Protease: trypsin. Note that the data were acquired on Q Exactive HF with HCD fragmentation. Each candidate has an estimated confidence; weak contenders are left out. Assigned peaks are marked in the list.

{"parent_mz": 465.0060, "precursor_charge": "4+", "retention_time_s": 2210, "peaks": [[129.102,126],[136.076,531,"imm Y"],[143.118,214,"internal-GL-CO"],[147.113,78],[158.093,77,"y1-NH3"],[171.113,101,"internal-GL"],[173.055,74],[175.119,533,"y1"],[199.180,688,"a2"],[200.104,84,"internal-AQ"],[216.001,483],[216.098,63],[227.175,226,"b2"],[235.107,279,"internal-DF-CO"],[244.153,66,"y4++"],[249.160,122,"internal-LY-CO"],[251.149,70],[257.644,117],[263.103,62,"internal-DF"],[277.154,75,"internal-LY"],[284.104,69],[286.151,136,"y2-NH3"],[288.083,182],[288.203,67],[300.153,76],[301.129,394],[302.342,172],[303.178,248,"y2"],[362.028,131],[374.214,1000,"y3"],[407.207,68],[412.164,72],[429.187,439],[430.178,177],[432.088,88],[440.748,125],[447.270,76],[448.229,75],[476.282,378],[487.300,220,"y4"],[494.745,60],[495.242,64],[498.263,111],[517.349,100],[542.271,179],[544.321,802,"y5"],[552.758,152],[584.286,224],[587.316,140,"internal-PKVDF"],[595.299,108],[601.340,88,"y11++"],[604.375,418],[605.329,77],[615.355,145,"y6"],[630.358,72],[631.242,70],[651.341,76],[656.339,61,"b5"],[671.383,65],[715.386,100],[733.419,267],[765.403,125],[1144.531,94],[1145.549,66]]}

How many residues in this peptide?
The peptide is 16 residues long.

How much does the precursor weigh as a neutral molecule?
1855.995 Da, calculated as (m/z − 1.00728) × 4.

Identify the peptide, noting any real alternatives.
LLYEHPKVDFAGLAQR
Probability: 99%
Probable co-eluting peptide: YHQLFGDDFESTLRK (4+, m/z 464.73): 147.113 [y1], 301.129 [b2], 429.187 [b3], 517.349 [y4], 542.271 [b4], 604.375 [y5], 733.419 [y6]